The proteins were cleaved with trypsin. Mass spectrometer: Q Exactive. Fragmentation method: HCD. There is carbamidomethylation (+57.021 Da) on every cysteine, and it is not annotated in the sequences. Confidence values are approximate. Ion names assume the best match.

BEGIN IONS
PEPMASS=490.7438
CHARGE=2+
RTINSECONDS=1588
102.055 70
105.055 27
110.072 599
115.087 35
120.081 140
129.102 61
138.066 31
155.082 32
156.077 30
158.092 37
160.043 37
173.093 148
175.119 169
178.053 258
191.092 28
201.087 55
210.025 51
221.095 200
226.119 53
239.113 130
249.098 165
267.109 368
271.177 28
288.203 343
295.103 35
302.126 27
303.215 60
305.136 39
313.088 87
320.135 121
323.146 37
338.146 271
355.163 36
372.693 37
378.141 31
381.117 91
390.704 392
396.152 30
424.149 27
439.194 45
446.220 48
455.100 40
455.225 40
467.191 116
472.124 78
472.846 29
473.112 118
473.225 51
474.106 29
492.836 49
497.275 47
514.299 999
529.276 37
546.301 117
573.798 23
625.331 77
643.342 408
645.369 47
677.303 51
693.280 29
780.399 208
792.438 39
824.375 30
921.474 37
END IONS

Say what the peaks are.
mz,ion
175.12,y1+
288.20,y2+
514.30,y4+
643.34,y5+
780.40,y6+
390.70,y6++
455.23,y7++
201.09,b2+
338.15,b3+
467.19,b4+
693.28,b6+
158.09,y1-NH3+
271.18,y2-NH3+
497.28,y4-NH3+
625.33,y5-H2O+
446.22,y7-H2O++
320.14,b3-H2O+
173.09,a2+
439.19,a4+
239.11,EH-CO internal
249.10,EH-H2O internal
267.11,EH internal
378.14,EHE-H2O internal
396.15,EHE internal
102.06,immonium E
110.07,immonium H

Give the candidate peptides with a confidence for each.
AEHEPELR - 99%

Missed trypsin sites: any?
Count: 0.

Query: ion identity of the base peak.
For m/z 514.299, the assignment is y4+: the last 4 residues (PELR), charge 1+.